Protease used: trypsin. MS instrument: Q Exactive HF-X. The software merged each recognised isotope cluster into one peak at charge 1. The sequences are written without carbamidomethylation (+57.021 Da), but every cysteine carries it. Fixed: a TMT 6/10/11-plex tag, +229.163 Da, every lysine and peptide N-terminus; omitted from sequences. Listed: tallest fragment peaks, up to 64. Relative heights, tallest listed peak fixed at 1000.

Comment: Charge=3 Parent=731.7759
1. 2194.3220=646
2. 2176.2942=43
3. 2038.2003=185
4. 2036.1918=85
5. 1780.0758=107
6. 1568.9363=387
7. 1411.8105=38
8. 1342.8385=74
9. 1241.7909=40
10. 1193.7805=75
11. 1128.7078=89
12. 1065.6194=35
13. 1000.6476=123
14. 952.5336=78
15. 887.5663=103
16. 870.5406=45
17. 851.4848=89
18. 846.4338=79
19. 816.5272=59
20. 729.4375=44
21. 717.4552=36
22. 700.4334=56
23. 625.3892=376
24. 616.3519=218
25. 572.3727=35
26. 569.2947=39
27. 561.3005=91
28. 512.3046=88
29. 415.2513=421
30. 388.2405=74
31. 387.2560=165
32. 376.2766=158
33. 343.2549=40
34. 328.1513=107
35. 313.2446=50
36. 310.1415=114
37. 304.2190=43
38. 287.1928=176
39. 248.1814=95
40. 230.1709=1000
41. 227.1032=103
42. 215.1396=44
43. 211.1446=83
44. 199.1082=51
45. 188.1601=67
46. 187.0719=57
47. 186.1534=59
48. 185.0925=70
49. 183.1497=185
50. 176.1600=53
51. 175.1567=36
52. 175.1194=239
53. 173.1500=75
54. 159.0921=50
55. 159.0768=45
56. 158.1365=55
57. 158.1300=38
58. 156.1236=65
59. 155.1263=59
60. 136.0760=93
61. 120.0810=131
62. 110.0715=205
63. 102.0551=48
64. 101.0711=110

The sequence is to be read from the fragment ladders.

Precursor at m/z 731.7759 and 3+, hence neutral mass 2192.306 Da.

With water plus a proton (19.018) as the starting point, the y ladder from the C-terminus reads:
y1 175.1194: +156.1016 = R
y? 717.4552: +542.3358 = residues not identified by this step
y? 816.5272: +99.0720 = V
y? 887.5663: +71.0391 = A
y? 1000.6476: +113.0813 = L/I
y? 1128.7078: +128.0602 = Q
y? 1241.7909: +113.0831 = L/I
y? 1342.8385: +101.0476 = T
y? 1568.9363: +226.0978 = possibly E + P (order not shown)
Intact peptide (MH+) less the final y ion: 624.38 = residues not identified by this step

From a start of one proton (1.007), the b ions read from the N-terminal end:
b1 287.1928: +286.1855 = G with the terminal +229.16
b2 415.2513: +128.0585 = Q
b3 512.3046: +97.0533 = P
b4 625.3892: +113.0846 = L/I
b6 851.4848: +226.0956 = possibly E + P (order not shown)
b7 952.5336: +101.0488 = T
b8 1065.6194: +113.0858 = L/I

Putting the steps together: GQPL[226.0956 Da]TLQLAV[542.3358 Da]R. This is not a full sequence. Each L may be isoleucine.

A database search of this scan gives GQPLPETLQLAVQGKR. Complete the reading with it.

226.0956: PE, 226.095 by calculation
542.3358: QGK[+229.1629], 542.338 by calculation
Peptide mass: 2192.305 Da (calculated).

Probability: 0.99
Interpreted peaks:
175.1194	y1
717.4552	y4
816.5272	y5
887.5663	y6
1000.6476	y7
1128.7078	y8
1241.7909	y9
1342.8385	y10
1568.9363	y12
287.1928	b1
415.2513	b2
512.3046	b3
625.3892	b4
851.4848	b6
952.5336	b7
1065.6194	b8
572.3727	y3-17
700.4334	y4-17
870.5406	y6-17
387.2560	a2
310.1415	internal-PET-18
328.1513	internal-PET
569.2947	internal-PETLQ
101.0711	Imm-Q
102.0551	Imm-E
230.1709	tag ion